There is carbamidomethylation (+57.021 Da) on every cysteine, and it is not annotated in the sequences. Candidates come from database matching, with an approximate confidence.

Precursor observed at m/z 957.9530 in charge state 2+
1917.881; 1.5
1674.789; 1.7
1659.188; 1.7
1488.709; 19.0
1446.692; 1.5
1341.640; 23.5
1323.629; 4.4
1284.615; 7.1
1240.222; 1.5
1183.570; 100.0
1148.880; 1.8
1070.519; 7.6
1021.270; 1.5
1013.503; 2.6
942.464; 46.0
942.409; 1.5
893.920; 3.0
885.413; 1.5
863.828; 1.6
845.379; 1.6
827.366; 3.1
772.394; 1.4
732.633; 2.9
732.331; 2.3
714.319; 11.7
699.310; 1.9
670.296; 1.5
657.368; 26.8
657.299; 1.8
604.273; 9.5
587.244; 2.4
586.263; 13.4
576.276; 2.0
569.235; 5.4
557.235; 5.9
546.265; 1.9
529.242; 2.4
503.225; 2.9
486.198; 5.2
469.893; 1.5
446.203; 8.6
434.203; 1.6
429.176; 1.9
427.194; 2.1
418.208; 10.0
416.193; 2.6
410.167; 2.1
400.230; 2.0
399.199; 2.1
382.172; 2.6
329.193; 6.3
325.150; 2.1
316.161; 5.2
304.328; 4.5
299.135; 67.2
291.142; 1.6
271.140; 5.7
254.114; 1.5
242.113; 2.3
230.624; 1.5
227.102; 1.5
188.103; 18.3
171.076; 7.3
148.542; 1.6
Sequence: GAP[Oxidation]GQFGTP[Oxidation]GAP[Oxidation]GDSGLAGPR
Probability: 75%
Identified fragments:
171.08 int(P[Oxidation]G)
242.11 b3
271.14 a4
299.14 b4
329.19 y3
399.20 a5
400.23 y4
410.17 b5-NH3
427.19 b5
434.20 int(QFGT)
446.20 int(P[Oxidation]GQF)
503.23 int(P[Oxidation]GQFG)
557.24 b6-NH3
604.27 int(P[Oxidation]GQFGT)
657.37 y7
714.32 b8-H2O
732.33 b8
772.39 y8
827.37 b9-H2O
845.38 b9
885.41 y19-NH3(2+)
893.92 y19(2+)
942.46 y10
1013.50 y11
1070.52 y12
1183.57 y13
1284.62 y14
1323.63 y15-H2O
1341.64 y15
1488.71 y16

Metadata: enzyme=trypsin. Spectra were acquired on Q Exactive.